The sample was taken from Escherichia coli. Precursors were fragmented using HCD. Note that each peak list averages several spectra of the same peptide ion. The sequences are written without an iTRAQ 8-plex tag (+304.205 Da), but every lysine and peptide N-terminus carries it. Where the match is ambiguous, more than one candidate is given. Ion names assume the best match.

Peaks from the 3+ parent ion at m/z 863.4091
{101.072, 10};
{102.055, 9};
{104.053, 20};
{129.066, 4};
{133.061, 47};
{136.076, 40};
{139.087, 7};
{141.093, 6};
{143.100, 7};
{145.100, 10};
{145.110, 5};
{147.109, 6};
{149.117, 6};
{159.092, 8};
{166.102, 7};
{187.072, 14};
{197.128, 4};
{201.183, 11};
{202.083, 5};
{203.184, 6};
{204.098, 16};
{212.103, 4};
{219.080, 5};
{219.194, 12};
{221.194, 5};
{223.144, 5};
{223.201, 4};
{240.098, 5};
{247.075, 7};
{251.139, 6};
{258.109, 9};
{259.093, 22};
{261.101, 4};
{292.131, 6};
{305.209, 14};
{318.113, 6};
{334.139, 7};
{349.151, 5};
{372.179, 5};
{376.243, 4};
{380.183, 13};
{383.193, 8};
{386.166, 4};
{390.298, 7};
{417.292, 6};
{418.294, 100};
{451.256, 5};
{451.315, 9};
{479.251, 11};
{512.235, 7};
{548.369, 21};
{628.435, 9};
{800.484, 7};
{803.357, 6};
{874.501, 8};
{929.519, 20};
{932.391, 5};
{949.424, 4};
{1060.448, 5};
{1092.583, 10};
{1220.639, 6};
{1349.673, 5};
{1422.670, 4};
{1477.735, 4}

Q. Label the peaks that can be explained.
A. Imm-Q 101.072, Imm-E 102.055, Imm-M 104.053, y1 133.061, Imm-Y 136.076, y2-NH3 187.072, internal SN 202.083, y2 204.098, internal DM-CO 219.080, internal QE-H2O 240.098, internal DM 247.075, internal QE 258.109, internal YQ 292.131, tag ion 305.209, y3-NH3 318.113, internal FAD 334.139, internal SNF 349.151, internal PLGD 383.193, internal QEQ 386.166, a1 390.298, b1 418.294, internal PLGDE 512.235, b3 628.435, b5 800.484, b6 929.519, b7 1092.583, b8 1220.639, b9 1349.673, b10 1477.735

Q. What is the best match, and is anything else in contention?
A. LPLGDEYQEQLESNFADMAN
Assignment confidence: 0.99
Other candidates: -

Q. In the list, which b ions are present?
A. b1, b3, b5, b6, b7, b8, b9 and b10.

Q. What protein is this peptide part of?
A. Cytosol aminopeptidase (pepA, P68767), residues 420 to 439.